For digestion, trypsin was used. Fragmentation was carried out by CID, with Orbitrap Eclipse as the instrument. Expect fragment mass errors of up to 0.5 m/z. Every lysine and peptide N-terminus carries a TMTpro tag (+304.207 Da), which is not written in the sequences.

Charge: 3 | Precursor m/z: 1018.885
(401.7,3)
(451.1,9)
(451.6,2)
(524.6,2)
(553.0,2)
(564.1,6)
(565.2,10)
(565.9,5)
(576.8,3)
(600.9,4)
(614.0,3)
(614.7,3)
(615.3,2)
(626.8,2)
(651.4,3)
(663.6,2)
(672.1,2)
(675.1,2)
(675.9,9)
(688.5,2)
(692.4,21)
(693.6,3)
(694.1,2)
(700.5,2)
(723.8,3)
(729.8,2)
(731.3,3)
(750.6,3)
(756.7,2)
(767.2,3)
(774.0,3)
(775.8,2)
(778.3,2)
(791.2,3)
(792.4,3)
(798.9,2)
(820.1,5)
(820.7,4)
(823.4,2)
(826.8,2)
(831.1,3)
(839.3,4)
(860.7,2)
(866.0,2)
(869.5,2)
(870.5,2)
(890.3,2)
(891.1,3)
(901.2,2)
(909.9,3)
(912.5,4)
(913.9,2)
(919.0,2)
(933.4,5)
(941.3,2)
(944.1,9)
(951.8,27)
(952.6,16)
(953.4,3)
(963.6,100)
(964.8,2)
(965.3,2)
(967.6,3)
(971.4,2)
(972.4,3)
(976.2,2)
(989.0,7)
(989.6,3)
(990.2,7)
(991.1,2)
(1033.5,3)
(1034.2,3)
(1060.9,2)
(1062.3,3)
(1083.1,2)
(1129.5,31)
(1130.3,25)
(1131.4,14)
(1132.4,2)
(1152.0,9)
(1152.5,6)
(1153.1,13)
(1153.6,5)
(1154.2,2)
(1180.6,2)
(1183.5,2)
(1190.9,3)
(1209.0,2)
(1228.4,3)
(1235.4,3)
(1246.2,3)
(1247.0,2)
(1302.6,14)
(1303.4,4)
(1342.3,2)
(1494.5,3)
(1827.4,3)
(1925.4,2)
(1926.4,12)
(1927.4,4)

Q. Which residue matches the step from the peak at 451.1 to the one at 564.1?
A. Delta = 113.0; match: leucine or isoleucine (L/I) (residue mass 113.1).

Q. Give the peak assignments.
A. 451.1: y1 | 564.1: y2 | 692.4: y3 | 933.4: y5 | 1129.5: y7 | 565.2: y7²⁺ | 839.3: y12²⁺ | 951.8: y15²⁺ | 1033.5: y16²⁺ | 1083.1: y17²⁺ | 675.9: b4 | 791.2: b5 | 890.3: b6 | 1152.5: b8 | 963.6: b16²⁺ | 1302.6: b22²⁺ | 693.6: y3 iso1 | 1130.3: y7 iso1

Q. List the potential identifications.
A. NEGADVVYPAGDGYNVPVIQQIK
Estimated confidence: 0.99